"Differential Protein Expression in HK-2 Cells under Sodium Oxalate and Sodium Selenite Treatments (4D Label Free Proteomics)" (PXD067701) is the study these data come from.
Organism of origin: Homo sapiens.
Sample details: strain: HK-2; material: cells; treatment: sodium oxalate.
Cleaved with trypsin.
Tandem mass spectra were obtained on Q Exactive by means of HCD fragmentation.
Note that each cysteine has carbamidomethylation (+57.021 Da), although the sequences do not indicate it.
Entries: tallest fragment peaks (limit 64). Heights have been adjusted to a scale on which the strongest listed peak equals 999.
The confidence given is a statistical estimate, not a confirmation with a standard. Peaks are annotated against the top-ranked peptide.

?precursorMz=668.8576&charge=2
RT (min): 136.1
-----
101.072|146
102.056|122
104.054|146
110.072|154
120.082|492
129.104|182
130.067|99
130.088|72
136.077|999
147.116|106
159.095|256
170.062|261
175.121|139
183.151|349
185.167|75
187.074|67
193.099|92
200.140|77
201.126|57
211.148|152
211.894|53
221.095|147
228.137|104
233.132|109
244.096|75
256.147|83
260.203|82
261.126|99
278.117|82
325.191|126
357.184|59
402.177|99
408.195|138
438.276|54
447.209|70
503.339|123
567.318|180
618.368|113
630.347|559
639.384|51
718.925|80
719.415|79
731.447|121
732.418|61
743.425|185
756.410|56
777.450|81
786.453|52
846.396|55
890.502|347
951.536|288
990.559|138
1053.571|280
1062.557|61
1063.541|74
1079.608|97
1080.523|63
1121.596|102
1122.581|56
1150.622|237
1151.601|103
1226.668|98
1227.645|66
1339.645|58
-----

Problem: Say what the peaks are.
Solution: 175.121 [y1] | 630.347 [y5] | 743.425 [y6] | 890.502 [y7] | 1053.571 [y8] | 1150.622 [y9] | 447.209 [b3] | 159.095 [a1] | 256.147 [a2] | 183.151 [LP-CO internal] | 200.140 [LN-CO internal] | 211.148 [LP internal] | 228.137 [LN internal] | 233.132 [PY-CO internal] | 261.126 [PY internal] | 408.195 [PYF internal] | 104.054 [Imm-M] | 120.082 [Imm-F] | 136.077 [Imm-Y]

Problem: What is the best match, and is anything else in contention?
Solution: WPYFLPMLNR
Posterior probability: 0.99

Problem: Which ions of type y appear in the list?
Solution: y1, y5, y6, y7, y8 and y9.